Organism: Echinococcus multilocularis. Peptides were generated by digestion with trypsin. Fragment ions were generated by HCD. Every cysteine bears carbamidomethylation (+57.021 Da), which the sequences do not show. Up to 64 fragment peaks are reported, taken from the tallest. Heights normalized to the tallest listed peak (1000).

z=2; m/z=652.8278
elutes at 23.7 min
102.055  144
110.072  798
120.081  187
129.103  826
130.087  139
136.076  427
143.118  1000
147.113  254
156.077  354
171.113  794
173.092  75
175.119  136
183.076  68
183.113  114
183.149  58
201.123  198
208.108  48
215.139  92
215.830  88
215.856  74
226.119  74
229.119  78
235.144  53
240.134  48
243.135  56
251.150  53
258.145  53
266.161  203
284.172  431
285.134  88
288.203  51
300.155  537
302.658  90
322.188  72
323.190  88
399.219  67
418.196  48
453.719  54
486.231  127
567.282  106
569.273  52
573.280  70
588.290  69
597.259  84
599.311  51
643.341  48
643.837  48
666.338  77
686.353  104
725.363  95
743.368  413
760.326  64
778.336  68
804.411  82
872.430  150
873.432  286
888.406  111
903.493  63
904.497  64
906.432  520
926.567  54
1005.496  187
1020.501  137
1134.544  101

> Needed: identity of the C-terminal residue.
Lysine, symbol K.

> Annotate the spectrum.
| m/z | ion |
|---|---|
| 102.055 | Imm-E |
| 110.072 | Imm-H |
| 129.103 | y1-18 |
| 130.087 | y1-17 |
| 136.076 | Imm-Y |
| 143.118 | a2 |
| 147.113 | y1 |
| 171.113 | b2 |
| 183.113 | int(SL-18) |
| 201.123 | int(SL) |
| 215.139 | int(IE-28) |
| 229.119 | int(EV) |
| 240.134 | int(GSL-18) |
| 243.135 | int(IE) |
| 258.145 | int(GSL) |
| 266.161 | y2-18 |
| 284.172 | y2 |
| 300.155 | b3 |
| 453.719 | y8^2 |
| 486.231 | y4 |
| 599.311 | y5 |
| 686.353 | y6 |
| 725.363 | y7-18 |
| 743.368 | y7 |
| 906.432 | y8 |
| 1005.496 | y9 |
| 1134.544 | y10 |

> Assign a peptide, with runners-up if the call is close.
GIEVYGSLSDHK
Match probability: 99%

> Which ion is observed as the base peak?
m/z 143.118: a2, the first 2 residues (GI), charge 1+, minus CO.

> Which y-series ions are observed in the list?
y1, y2, y4, y5, y6, y7, y8, y9 and y10.

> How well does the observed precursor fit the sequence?
theoretical_mz=652.8277; error=+0.2 ppm.